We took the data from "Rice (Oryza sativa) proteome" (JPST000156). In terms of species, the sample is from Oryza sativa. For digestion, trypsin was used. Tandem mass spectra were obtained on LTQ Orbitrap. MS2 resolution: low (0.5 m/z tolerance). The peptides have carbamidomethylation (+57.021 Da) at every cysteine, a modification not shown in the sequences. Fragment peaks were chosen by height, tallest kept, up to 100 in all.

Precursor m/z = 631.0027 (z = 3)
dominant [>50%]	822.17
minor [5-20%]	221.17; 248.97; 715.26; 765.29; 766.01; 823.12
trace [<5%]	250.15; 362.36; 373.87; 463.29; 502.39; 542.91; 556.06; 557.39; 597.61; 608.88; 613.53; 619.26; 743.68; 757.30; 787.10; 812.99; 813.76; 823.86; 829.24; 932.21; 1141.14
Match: TFITSDAVVVDIKEPEK
Certainty: 90%
PTMs: none
Calculated mass: 1889.9986 Da
From protein: Os02g0102900 protein (Os02g0102900, B9F1P3)
Position in protein: 567-583
Taxon: Oryza sativa
Neutral mass: 1889.986 Da
Order not fixed by the main ion series: T1-F2, S5-K17
Explained peaks:
m/z 715.26: y13++
m/z 765.29: y14++
m/z 822.17: y15++
m/z 613.53: y5-NH3+
m/z 221.17: a2+